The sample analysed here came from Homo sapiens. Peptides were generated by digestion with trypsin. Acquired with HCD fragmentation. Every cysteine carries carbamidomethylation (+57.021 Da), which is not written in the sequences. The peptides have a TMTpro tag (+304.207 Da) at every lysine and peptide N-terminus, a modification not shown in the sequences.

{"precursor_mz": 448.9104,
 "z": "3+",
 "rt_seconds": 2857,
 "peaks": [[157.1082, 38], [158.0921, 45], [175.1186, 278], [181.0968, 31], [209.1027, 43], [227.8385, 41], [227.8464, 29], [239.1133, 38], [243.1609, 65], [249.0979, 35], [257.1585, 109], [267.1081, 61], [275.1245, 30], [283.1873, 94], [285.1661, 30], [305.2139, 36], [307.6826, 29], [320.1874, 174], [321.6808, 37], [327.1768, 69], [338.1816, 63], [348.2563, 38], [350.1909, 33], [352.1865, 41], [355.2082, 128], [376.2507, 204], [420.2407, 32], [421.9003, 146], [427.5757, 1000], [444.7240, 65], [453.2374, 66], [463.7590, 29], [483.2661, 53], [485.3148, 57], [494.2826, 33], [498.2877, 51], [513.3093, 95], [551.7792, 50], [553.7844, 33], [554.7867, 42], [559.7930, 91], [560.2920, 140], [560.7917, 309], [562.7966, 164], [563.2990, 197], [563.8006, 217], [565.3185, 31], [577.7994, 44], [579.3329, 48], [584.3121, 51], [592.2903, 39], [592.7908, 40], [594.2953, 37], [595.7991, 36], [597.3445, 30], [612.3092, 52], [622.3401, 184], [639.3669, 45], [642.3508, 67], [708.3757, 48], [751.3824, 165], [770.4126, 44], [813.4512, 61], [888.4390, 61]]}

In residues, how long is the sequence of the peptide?
9 residues in total.

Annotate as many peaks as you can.
427.58 (parent-CH4SO+++), 175.12 (y_1), 376.25 (b_1), 320.19 (y_6-CH4SO++), 355.21 (y_3-CH4SO), 257.16 (b_2++), 513.31 (b_2), 642.35 (b_3), 485.31 (a_2), 639.37 (y_6-CH4SO), 158.09 (y_1-NH3), 770.41 (b_5), 352.19 (y_6++), 348.26 (a_1), 157.11 (y_1-H2O), 321.68 (b_3++), 305.21 (cleaved tag), 350.19 (b_4++), 463.76 (b_6++)

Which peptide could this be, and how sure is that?
AHEGARPM(+15.99)R
ID confidence: 99%

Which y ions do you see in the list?
y1 and y6.

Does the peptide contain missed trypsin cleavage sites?
The peptide contains none.

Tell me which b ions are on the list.
b1, b2, b3, b4, b5 and b6.

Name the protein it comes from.
Coronin-1C (CORO1C, Q9ULV4), residues 215 to 223 (other genes whose proteins hold it: 1).